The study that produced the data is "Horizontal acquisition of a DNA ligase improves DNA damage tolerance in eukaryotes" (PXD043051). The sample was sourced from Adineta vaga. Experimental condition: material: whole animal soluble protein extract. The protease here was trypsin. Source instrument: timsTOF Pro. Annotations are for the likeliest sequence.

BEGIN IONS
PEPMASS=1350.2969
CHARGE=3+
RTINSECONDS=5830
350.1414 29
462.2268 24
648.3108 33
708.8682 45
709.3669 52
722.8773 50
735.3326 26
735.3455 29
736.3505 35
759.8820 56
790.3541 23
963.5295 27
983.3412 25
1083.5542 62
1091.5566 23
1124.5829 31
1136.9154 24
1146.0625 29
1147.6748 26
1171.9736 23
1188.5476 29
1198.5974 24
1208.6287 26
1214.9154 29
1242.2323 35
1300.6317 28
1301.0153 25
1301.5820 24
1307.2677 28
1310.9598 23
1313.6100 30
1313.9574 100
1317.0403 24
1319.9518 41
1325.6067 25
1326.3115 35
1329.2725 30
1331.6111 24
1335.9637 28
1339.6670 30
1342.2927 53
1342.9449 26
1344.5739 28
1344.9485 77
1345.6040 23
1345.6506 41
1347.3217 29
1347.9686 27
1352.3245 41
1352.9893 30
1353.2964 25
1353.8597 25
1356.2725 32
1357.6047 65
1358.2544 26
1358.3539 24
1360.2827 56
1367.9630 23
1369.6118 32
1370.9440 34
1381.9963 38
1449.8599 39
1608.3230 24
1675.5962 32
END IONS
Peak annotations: y5 = 648.3108, y6 = 735.3455, y13 2+ = 708.8682, y21 2+ = 1188.5476, b4 = 462.2268, b14-H2O = 1345.6040, y13 2+ isotope = 709.3669
Best hit: NSIFTNVGETADGGFYWEGLEDETPAGTEIISWTGER (about even, 60%)
Neutral mass: 4047.869 Da